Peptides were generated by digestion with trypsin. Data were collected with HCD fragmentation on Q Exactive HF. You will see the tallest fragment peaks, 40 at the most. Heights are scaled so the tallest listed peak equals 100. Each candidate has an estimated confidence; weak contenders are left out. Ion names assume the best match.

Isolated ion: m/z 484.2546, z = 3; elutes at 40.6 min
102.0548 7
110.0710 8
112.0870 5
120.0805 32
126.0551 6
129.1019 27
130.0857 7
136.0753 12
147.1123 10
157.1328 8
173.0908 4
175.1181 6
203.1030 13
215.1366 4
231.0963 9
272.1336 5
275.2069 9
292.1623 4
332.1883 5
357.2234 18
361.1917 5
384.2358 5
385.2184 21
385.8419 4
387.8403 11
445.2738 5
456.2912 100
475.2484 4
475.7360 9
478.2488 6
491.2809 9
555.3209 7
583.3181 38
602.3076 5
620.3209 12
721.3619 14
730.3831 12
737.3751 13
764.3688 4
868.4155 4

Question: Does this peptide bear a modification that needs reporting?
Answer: No.

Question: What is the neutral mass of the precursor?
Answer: With 1.00728 as the proton mass, (m/z − 1.00728) × 3 = 1449.742 Da.

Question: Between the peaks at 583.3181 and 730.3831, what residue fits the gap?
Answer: The distance between the peaks is 147.0650, which fits the residue mass of phenylalanine (F), 147.0684.

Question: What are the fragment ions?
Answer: y1 (147.11) | y2 (275.21) | y4 (491.28) | y5 (620.32) | y6++ (361.19) | b3 (357.22) | b5 (583.32) | b5++ (292.16) | b6 (730.38) | y1-H2O (129.10) | y1-NH3 (130.09) | y5-H2O (602.31) | a5 (555.32) | prec-H2O+++ (478.25) | imm(E) (102.05) | imm(R-NH3) (112.09) | imm(F) (120.08)

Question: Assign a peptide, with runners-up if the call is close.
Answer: SRLPEFTESEKK
Confidence: 0.99

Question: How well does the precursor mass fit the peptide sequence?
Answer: By calculation the m/z is 484.2561, which means an error of -3.0 ppm.